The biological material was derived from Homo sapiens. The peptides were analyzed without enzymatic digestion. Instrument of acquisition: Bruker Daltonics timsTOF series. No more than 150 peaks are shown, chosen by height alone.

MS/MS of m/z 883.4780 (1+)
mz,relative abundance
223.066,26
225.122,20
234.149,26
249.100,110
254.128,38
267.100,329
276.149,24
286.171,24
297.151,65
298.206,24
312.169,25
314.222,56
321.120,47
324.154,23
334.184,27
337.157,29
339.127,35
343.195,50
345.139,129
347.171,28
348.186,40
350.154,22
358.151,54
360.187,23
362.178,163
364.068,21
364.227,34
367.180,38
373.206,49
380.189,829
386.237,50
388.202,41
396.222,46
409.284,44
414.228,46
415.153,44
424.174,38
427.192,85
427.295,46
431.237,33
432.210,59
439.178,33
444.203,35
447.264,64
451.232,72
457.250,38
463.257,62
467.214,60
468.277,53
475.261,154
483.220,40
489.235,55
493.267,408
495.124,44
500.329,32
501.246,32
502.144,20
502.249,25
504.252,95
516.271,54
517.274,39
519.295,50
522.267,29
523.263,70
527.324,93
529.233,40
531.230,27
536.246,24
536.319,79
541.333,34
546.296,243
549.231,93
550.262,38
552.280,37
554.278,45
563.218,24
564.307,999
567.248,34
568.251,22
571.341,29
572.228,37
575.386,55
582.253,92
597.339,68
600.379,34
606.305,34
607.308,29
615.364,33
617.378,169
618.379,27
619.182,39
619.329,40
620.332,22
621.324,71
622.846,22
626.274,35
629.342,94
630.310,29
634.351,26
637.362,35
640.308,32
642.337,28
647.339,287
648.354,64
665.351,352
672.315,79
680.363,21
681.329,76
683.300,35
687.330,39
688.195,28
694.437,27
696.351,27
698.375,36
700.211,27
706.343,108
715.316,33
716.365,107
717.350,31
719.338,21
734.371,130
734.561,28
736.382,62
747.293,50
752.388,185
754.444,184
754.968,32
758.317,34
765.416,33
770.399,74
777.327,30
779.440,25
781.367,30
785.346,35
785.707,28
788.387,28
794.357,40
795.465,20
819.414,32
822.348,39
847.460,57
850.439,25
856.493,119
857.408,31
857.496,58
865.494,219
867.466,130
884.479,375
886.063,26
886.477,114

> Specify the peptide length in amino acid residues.
Length: 8 residues.

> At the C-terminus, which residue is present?
Leucine or isoleucine (L/I).

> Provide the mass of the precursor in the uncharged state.
Neutral mass: 882.471 Da; formula: (m/z − 1.00728) × 1.

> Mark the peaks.
617.378: y6, 754.444: y7 +H, 267.100: b2 +EH, 380.189: b3 +L, 493.267: b4 +L, 564.307: b5 +A, 665.351: b6 +T, 752.388: b7 +S, 373.206: y4-H2O, 475.261: b4-H2O, 546.296: b5-H2O, 647.339: b6-H2O, 734.371: b7-H2O, 536.319: a5, 637.362: a6, 286.171: int LAT, 298.206: int LLA, 364.227: int HLL, 618.379: y6 iso1

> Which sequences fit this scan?
EHLLATSL
Assignment confidence: 0.99

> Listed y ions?
y6 and y7.

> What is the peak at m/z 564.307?
The annotation at m/z 564.307 is b5, which stands for the first 5 residues (EHLLA), charge 1+.